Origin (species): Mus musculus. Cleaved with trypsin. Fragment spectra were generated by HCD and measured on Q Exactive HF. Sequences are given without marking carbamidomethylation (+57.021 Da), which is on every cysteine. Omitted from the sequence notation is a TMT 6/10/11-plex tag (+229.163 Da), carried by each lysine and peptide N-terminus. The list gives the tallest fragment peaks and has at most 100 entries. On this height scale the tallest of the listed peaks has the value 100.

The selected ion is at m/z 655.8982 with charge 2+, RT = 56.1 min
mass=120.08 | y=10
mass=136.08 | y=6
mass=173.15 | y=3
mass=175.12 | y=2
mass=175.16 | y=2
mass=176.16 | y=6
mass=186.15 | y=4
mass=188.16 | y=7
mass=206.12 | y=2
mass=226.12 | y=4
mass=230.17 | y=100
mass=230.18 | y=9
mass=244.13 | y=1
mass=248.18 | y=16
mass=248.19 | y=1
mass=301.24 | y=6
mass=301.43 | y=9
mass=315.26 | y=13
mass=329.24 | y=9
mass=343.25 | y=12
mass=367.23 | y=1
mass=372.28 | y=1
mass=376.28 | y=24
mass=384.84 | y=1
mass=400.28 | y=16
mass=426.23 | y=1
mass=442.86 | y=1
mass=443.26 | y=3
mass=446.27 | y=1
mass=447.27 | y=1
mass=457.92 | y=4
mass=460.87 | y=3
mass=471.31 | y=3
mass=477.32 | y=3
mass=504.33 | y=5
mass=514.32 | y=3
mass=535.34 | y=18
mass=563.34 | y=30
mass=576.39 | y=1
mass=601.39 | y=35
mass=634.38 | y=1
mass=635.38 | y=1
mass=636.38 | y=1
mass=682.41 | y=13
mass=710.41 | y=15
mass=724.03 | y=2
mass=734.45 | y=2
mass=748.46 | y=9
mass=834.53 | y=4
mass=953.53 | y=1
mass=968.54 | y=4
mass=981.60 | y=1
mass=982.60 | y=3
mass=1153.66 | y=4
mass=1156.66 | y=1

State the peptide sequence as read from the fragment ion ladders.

The precursor m/z of 655.8982 at charge 2+ translates to a neutral mass of 1309.782 Da.

Take water plus a proton (19.018) as the start and read the y series from the C-terminus:
y1 376.28: +357.26 = K(+229.16)
y2 504.33: +128.05 = Q
y3 601.39: +97.06 = P
y4 748.46: +147.07 = F
y6 968.54: +220.08 = maybe G + Y; order not shown
Remaining mass between the last y ion and MH+: 342.25 = L/I with the terminal +229.16

b ions, from the N-terminus, starting at a proton (1.007):
b1 343.25: +342.24 = L/I with the terminal +229.16
b2 400.28: +57.03 = G
b3 563.34: +163.06 = Y
b4 710.41: +147.07 = F
Remainder from the last b ion to MH+ minus water: 582.37 = a gap, left open

The match is LGYFPQK (calculated mass 1309.780 Da). The ladders do not distinguish L from I.

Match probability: 99%
Matched peaks: 230.17: cleaved tag, 601.39: y3, 563.34: b3, 376.28: y1, 535.34: a3, 400.28: b2, 710.41: b4, 315.26: a1, 682.41: a4, 343.25: b1, 120.08: imm. F, 748.46: y4, 136.08: imm. Y, 504.33: y2, 968.54: y6, 226.12: internal PQ, 372.28: a2